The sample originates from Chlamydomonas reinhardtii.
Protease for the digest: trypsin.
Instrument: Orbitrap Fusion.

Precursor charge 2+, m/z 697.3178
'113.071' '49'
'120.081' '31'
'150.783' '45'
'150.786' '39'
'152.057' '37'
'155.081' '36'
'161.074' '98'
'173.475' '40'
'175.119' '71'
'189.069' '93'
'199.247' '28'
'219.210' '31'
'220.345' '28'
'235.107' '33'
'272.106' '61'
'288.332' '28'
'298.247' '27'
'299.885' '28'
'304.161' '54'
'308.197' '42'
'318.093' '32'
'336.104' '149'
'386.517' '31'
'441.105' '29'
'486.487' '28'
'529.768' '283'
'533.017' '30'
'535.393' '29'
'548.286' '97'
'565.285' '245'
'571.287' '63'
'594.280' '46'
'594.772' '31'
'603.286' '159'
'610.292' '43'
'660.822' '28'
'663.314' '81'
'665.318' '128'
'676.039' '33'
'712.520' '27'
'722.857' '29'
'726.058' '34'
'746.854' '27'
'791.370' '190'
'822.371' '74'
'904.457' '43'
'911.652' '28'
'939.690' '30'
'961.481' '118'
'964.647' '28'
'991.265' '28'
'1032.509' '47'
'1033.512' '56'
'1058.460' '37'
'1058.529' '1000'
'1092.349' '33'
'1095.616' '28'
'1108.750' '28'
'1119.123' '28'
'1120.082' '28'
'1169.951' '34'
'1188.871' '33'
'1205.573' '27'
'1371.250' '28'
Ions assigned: 175.119 y1; 304.161 y2; 548.286 y4; 663.314 y5; 791.370 y6; 904.457 y7; 961.481 y8; 1058.529 y9; 529.768 y9^2; 1205.573 y10; 603.286 y10^2; 189.069 b2; 336.104 b3; 571.287 y10-64^2; 594.280 y10-18^2; 594.772 y10-17^2; 272.106 b3-64; 318.093 b3-18; 161.074 a2; 665.318 parent-64^2; 155.081 int(PG)
Top candidate: GMM(+15.99)PGIQDMLER, probability 0.99
Modifications: oxidation on M3; Chemical formula: C56H96N16O19S3; Monoisotopic mass: 1392.6200 Da; Error: +0.8 ppm; Intensity explained: 63%; Backbone bonds with an ion: 9 of 11; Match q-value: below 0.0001; Precursor neutral mass: 1392.621 Da; Residues the ladder does not order: G1-M2, M9-L10